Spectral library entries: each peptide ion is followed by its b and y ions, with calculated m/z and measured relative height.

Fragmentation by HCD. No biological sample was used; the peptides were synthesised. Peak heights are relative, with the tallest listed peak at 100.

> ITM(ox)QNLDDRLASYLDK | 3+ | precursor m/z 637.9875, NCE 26
pic 147.113 intensité 4 "y1"
pic 215.139 intensité 23 "b2"
pic 262.140 intensité 4 "y2"
pic 362.174 intensité 3 "b3"
pic 375.224 intensité 1 "y3"
pic 483.274 intensité 3 "y8(2+)"
pic 490.233 intensité 3 "b4"
pic 540.788 intensité 37 "y9(2+)"
pic 552.261 intensité 1 "b9(2+)"
pic 598.301 intensité 12 "y10(2+)"
pic 604.276 intensité 5 "b5"
pic 608.803 intensité 1 "b10(2+)"
pic 625.319 intensité 3 "y5"
pic 644.322 intensité 1 "b11(2+)"
pic 654.843 intensité 10 "y11(2+)"
pic 696.356 intensité 2 "y6"
pic 711.865 intensité 19 "y12(2+)"
pic 717.360 intensité 2 "b6"
pic 775.894 intensité 43 "y13(2+)"
pic 832.387 intensité 6 "b7"
pic 849.412 intensité 100 "y14(2+)"
pic 883.425 intensité 2 "b15(2+)"
pic 899.936 intensité 68 "y15(2+)"
pic 1080.568 intensité 1 "y9"

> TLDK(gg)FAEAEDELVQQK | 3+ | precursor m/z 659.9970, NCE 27
pic 147.113 intensité 19 "y1"
pic 215.139 intensité 57 "b2"
pic 251.653 intensité 2 "y4(2+)"
pic 275.171 intensité 27 "y2"
pic 330.166 intensité 13 "b3"
pic 360.190 intensité 2 "b5(2+)"
pic 372.716 intensité 2 "y6(2+)"
pic 395.708 intensité 3 "b6(2+)"
pic 403.230 intensité 58 "y3"
pic 430.230 intensité 3 "y7(2+)"
pic 460.230 intensité 7 "b7(2+)"
pic 494.751 intensité 2 "y8(2+)"
pic 495.748 intensité 8 "b8(2+)"
pic 502.298 intensité 91 "y4"
pic 530.269 intensité 7 "y9(2+)"
pic 560.269 intensité 5 "b9(2+)"
pic 572.304 intensité 14 "b4"
pic 594.791 intensité 3 "y10(2+)"
pic 615.382 intensité 67 "y5"
pic 617.783 intensité 9 "b10(2+)"
pic 630.309 intensité 3 "y11(2+)"
pic 682.304 intensité 8 "b11(2+)"
pic 719.372 intensité 18 "b5"
pic 738.846 intensité 4 "b12(2+)"
pic 744.425 intensité 42 "y6"
pic 790.409 intensité 25 "b6"
pic 824.912 intensité 13 "y13(2+)"
pic 859.452 intensité 100 "y7"
pic 882.426 intensité 60 "y14(2+)"
pic 919.452 intensité 33 "b7"
pic 938.968 intensité 5 "y15(2+)"
pic 988.495 intensité 53 "y8"
pic 990.489 intensité 24 "b8"
pic 1059.532 intensité 41 "y9"
pic 1119.532 intensité 8 "b9"
pic 1188.574 intensité 19 "y10"
pic 1234.559 intensité 7 "b10"
pic 1259.611 intensité 14 "y11"
pic 1363.601 intensité 14 "b11"
pic 1406.680 intensité 14 "y12"
pic 1476.685 intensité 5 "b12"

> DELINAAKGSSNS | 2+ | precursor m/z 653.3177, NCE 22
pic 106.050 intensité 7 "y1"
pic 220.093 intensité 9 "y2"
pic 245.077 intensité 46 "b2"
pic 290.140 intensité 7 "y6(2+)"
pic 307.125 intensité 7 "y3"
pic 358.161 intensité 91 "b3"
pic 451.178 intensité 9 "y5"
pic 471.245 intensité 43 "b4"
pic 474.741 intensité 4 "y10(2+)"
pic 531.283 intensité 16 "y11(2+)"
pic 579.273 intensité 18 "y6"
pic 585.288 intensité 7 "b5"
pic 650.310 intensité 32 "y7"
pic 656.325 intensité 18 "b6"
pic 721.348 intensité 21 "y8"
pic 727.362 intensité 9 "b7"
pic 835.390 intensité 100 "y9"
pic 855.457 intensité 4 "b8"
pic 948.474 intensité 36 "y10"
pic 999.511 intensité 9 "b10"
pic 1061.559 intensité 5 "y11"
pic 1086.543 intensité 7 "b11"